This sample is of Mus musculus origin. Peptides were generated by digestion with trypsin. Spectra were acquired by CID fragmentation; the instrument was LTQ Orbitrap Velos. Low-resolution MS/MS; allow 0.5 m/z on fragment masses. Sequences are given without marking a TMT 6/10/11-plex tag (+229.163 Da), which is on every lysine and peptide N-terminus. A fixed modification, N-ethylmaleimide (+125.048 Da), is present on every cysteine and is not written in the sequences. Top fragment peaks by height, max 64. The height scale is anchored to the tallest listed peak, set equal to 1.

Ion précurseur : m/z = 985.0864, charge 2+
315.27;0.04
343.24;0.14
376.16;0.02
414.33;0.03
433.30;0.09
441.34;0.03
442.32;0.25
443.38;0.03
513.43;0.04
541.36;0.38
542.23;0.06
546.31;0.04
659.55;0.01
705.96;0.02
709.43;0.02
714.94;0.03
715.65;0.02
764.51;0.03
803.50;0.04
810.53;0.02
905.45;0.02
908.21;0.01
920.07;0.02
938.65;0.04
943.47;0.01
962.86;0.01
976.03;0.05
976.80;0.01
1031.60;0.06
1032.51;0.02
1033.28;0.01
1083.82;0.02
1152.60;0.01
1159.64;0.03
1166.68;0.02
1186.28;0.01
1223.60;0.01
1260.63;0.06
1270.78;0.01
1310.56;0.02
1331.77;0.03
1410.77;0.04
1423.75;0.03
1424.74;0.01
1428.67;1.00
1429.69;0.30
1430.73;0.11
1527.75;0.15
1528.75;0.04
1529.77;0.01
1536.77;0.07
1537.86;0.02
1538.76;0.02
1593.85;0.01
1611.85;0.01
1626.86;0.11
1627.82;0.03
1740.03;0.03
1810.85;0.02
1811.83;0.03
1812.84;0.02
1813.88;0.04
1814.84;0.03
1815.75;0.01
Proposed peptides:
* LVVPATQCGSLIGK (confident, 99%)
Modifications: only the fixed ones
Chemical formula: C83[13C]8H155N19[15N]2O24S
Share of listed intensity explained: 84%
Bond coverage: 12 of 13
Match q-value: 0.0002
Source protein: Poly(rC)-binding protein 1 (Pcbp1, P60335)
Position in protein: 102-115
Measured neutral mass: 1968.158 Da
Order not fixed by the main ion series: S10-L11
Peaks accounted for: 315.27 -> a1 | 343.24 -> b1 | 376.16 -> y1 | 414.33 -> a2 | 433.30 -> y2 | 442.32 -> b2 | 443.38 -> b2 isotope | 513.43 -> a3 | 541.36 -> b3 | 542.23 -> b3 isotope | 546.31 -> y3 | 709.43 -> b5 | 714.94 -> y11++ | 764.51 -> y12++ | 803.50 -> y6 | 810.53 -> b6 | 938.65 -> b7 | 976.03 -> p-H2O++ | 1031.60 -> y7 | 1032.51 -> y7 isotope | 1159.64 -> y8 | 1223.60 -> b9 | 1260.63 -> y9 | 1331.77 -> y10 | 1410.77 -> y11-H2O | 1423.75 -> b11 | 1424.74 -> b11 isotope | 1428.67 -> y11 | 1429.69 -> y11 isotope | 1527.75 -> y12 | 1528.75 -> y12 isotope | 1536.77 -> b12 | 1537.86 -> b12 isotope | 1593.85 -> b13 | 1626.86 -> y13 | 1627.82 -> y13 isotope